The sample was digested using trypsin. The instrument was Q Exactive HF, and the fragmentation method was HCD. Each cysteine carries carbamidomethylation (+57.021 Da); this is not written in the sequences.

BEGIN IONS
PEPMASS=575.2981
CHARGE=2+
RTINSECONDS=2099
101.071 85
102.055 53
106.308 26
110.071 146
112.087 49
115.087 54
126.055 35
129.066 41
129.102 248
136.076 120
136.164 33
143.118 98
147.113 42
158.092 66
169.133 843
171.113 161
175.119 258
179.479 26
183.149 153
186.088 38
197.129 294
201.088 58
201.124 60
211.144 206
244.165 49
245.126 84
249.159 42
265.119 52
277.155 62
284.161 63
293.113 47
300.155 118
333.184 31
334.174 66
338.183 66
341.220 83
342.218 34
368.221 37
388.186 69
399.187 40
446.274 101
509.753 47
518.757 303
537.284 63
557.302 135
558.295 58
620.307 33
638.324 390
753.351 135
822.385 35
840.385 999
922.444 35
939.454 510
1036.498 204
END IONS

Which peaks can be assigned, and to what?
175.119 [y1], 338.183 [y2], 537.284 [y4], 638.324 [y5], 753.351 [y6], 840.385 [y7], 939.454 [y8], 1036.498 [y9], 518.757 [y9 2+], 211.144 [b2], 158.092 [y1-NH3], 620.307 [y5-H2O], 822.385 [y7-H2O], 509.753 [y9-H2O 2+], 183.149 [a2], 169.133 [PV-CO internal], 197.129 [PV internal], 284.161 [PVS internal], 399.187 [PVSD internal], 101.071 [imm. Q], 112.087 [imm. R-NH3], 136.076 [imm. Y]

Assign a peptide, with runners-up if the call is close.
  IPVSDTQAYR, almost certain, 99%

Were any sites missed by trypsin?
No, none.

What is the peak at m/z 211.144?
The ion at m/z 211.144 is b2, corresponding to the first 2 residues (IP), charge 1+.